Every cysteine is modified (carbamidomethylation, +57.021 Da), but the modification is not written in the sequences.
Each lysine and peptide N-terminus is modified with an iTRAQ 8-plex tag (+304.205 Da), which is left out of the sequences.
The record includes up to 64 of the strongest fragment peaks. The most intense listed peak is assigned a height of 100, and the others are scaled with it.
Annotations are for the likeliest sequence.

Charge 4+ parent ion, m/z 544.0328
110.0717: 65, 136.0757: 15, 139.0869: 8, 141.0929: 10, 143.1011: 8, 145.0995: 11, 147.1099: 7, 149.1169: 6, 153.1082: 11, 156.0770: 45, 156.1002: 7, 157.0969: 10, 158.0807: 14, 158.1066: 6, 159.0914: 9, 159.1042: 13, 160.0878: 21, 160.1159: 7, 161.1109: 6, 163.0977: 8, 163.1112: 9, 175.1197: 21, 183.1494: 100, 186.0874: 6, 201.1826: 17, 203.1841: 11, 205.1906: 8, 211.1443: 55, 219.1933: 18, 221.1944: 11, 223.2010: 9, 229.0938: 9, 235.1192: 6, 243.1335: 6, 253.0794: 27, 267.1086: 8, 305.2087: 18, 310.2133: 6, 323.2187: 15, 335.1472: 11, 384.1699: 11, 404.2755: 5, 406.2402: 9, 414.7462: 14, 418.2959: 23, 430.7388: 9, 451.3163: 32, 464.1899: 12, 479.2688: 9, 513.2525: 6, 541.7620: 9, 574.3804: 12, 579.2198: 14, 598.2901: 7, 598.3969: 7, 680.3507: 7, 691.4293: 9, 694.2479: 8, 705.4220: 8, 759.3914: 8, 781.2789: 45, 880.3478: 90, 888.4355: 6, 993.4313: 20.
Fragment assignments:
y1 +R: 175.1197
y6: 759.3914
y7 +E: 888.4355
y8++ +H: 513.2525
y9++ +G: 541.7620
b1 +I: 418.2959
b3 +M(+15.99)D: 680.3507
imm(H): 110.0717
imm(Y): 136.0757
Putative IDs:
1. IM(+15.99)DANIIGHEHYNVAR (very high, 99%)
Modifications: oxidation on M2; Molecular formula: C87[13C]7H149N28[15N]O28S; Precursor error: -1.5 ppm; Cleavages seen: 7 of 15; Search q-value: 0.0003

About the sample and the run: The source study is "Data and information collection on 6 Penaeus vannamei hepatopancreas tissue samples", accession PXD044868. Material from Penaeus vannamei was analysed. Conditions of this sample: material: hepatopancreas; treatment: white spot syndrome virus infection; time: 12 h post infection. The digesting enzyme was trypsin. Acquired on Q Exactive HF.